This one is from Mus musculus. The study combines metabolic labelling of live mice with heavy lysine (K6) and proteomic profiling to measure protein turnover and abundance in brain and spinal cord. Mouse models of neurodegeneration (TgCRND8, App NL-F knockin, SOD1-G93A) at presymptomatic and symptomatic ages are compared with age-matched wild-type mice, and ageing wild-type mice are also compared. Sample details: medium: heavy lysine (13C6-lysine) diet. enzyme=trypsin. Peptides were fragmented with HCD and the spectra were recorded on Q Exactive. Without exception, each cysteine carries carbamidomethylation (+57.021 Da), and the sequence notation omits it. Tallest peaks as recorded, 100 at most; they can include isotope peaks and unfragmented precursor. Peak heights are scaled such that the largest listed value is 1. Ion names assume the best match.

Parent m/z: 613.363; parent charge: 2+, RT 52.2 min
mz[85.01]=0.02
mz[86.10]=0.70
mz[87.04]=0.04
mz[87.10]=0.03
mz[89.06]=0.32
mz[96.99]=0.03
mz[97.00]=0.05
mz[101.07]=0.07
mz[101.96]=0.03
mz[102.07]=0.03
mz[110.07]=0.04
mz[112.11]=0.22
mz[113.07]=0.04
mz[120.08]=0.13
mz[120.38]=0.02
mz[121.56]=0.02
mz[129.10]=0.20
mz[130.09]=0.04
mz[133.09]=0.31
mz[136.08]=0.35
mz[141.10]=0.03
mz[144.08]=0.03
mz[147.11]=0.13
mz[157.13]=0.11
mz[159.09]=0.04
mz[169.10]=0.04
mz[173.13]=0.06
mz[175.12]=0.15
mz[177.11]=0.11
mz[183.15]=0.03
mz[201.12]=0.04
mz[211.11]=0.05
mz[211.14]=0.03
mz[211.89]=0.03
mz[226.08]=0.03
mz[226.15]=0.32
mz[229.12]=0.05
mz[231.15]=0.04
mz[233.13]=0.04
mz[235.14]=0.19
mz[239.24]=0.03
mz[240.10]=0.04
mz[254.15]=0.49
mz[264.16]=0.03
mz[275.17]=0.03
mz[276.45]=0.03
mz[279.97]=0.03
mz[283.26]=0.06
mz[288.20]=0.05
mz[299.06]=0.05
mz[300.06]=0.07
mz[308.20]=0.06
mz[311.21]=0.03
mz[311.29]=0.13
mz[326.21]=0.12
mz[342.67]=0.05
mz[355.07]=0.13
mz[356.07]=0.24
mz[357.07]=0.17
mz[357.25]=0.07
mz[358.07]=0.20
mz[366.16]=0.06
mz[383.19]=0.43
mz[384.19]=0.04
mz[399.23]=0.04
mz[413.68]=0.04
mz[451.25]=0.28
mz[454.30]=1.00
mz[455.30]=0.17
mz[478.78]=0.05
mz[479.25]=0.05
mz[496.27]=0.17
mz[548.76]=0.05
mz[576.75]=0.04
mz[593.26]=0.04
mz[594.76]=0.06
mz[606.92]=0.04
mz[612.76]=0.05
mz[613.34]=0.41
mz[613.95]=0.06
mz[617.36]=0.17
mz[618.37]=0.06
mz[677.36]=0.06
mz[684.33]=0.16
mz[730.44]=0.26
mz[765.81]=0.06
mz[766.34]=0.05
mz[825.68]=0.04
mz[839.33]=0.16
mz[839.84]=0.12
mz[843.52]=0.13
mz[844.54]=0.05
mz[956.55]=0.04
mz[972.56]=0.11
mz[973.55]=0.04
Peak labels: 147.11 y1 +K; 357.25 y3 +PL; 454.30 y4 +P; 617.36 y5 +Y; 730.44 y6 +L; 843.52 y7 +I; 254.15 b2 +[Delta:H(2)C(2)]-LN; 383.19 b3 +E; 496.27 b4 +I; 129.10 y1-18; 130.09 y1-17; 366.16 b3-17; 479.25 b4-17; 112.11 a1; 226.15 a2; 183.15 internal PL-28; 211.14 internal PL; 308.20 internal PPL; 86.10 L/I immonium; 136.08 Y immonium; 87.10 L/I immonium 13C; 384.19 b3 13C; 455.30 y4 13C; 618.37 y5 13C
Call: [Delta:H(2)C(2)]-LNEILYPPLK
Reliability: probable, 90%
Not ruled out: none found
PTMs: an acetaldehyde adduct on the N-terminus | Calculated monoisotopic mass: 1224.7118 Da | Share of listed intensity explained: 48% | Backbone bonds with an ion: 7 of 9 | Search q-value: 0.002 | Order not shown by the fragments: L1-N2, P8-L9